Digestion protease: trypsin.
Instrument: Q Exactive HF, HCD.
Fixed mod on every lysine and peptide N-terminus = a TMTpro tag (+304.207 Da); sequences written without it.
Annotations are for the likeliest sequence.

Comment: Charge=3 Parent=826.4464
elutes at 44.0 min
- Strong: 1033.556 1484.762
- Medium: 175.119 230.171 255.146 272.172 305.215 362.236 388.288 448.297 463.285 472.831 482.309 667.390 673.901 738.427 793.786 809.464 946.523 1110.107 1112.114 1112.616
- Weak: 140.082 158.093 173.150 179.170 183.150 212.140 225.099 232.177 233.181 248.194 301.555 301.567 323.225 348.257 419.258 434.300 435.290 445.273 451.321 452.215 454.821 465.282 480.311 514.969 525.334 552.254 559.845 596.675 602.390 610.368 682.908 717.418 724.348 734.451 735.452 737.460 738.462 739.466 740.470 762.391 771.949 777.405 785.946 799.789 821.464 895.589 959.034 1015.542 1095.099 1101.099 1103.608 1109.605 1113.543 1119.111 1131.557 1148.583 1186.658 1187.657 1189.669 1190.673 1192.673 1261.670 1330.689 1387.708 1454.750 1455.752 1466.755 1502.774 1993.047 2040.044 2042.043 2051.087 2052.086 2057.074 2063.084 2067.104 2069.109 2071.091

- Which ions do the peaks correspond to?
  y1 (175.119), y2 (272.172), y4 (482.309), y5 (610.368), y6 (667.390), y7 (738.427), y8 (809.464), y9 (946.523), y10 (1033.556), y11 (1148.583), y12 (1261.670), b1 (362.236), b2 (463.285), b3 (895.589), b3^2+ (448.297), b5^2+ (525.334), y1-NH3 (158.093), y2-NH3 (255.146), y4-NH3 (465.282), y10-H2O (1015.542), y11-NH3 (1131.557), y13-H3PO4 (1330.689), y14-H3PO4 (1387.708), y15-H3PO4 (1484.762), y16-H3PO4^2+ (959.034), b2-H2O (445.273), b6-H3PO4^2+ (559.845), b8-H3PO4^2+ (673.901), b9-H3PO4^2+ (717.418), b10-H3PO4^2+ (785.946), b11-H3PO4^2+ (821.464), a2 (435.290), precursor-H3PO4^3+ (793.786), int(SH) (225.099), cleaved tag (305.215)

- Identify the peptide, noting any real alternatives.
    GTKPGS[Phospho]LDSHAAGQPLPR - almost certain, 99%

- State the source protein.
  1-phosphatidylinositol 4,5-bisphosphate phosphodiesterase eta-2 (Plch2, A2AP18), residues 982 to 999 (shared; other genes: 1).

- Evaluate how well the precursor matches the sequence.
  Against the calculated m/z of 826.4434, the error is +3.6 ppm.

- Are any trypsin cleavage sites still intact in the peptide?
  No site was missed.

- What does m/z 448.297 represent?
  At m/z 448.297: b3^2+, corresponding to the first 3 residues (GTK), charge 2+.